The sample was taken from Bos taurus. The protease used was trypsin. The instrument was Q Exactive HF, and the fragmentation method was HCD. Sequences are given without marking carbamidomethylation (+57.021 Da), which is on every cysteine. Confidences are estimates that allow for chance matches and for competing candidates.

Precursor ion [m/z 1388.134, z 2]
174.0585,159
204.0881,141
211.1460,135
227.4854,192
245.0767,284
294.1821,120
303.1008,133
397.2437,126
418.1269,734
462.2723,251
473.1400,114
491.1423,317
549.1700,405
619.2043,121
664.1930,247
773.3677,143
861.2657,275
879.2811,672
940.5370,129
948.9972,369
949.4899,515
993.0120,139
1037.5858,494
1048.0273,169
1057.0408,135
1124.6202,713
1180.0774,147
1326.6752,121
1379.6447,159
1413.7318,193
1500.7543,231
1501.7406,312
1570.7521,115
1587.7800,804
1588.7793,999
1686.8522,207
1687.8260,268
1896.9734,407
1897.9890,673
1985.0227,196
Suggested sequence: [Acetyl]-MEDMDQSPLVSSSSDSPPRPQPAFK
ID confidence: 0.99
Chemical formula: C117H183N31O43S2 | Calculated mass: 2774.2527 Da | From protein: Reticulon (RTN4, F1N405) | Species: Bos taurus
Peak identities: 1588.7793: y15 isotope; 1587.7800: y15; 418.1269: b3; 1124.6202: y10; 1897.9890: y18 isotope; 879.2811: b7; 1037.5858: y9; 1896.9734: y18; 549.1700: b4; 948.9972: y18 2+; 491.1423: internal-EDMD; 245.0767: internal-ED; 861.2657: b7-H2O; 462.2723: y4; 664.1930: b5; 1500.7543: y14; 1686.8522: y16; 1413.7318: y13; 1048.0273: y20-NH3 2+; 174.0585: b1; 1379.6447: p-NH3 2+; 211.1460: internal-PL; 303.1008: b2; 940.5370: y8; 397.2437: internal-SPLV; 1326.6752: y12; 294.1821: y2; 1570.7521: y15-NH3